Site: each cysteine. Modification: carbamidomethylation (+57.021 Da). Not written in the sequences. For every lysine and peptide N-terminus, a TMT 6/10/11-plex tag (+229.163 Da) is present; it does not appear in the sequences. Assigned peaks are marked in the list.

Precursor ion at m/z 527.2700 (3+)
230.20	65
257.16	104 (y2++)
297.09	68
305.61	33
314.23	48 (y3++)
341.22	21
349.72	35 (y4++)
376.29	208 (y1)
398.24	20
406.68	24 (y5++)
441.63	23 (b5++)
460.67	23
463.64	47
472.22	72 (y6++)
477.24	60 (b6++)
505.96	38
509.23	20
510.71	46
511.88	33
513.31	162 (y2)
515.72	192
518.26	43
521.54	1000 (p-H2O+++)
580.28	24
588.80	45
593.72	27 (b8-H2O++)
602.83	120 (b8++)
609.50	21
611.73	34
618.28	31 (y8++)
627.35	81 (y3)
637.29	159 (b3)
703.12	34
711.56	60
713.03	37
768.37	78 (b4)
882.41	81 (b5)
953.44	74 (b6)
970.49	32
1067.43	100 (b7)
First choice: DYEMNANHK 99%
Molecular formula: C62[13C]8H108N16[15N]2O21S; Explained intensity: 73%; Bond coverage: 7 of 8; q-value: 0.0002; Protein match: SAFB-like transcription modulator (SLTM, Q9NWH9); Stretches of unproven order: Y2-E3

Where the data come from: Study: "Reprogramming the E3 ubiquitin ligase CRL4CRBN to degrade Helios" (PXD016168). In terms of species, the sample is from Homo sapiens. Recorded for this sample: run type: fraction series; strain: Jurkat; material: cells; health: T-cell acute lymphoblastic leukemia cell line; time: 4 hours; tmt channels: vehicle (DMSO) x3, ALV1 1 µM, ALV2 1 µM; fraction: 1. The protease here was trypsin. Instrument: Orbitrap Fusion Lumos; fragmentation: CID. Expect fragment mass errors of up to 0.5 m/z.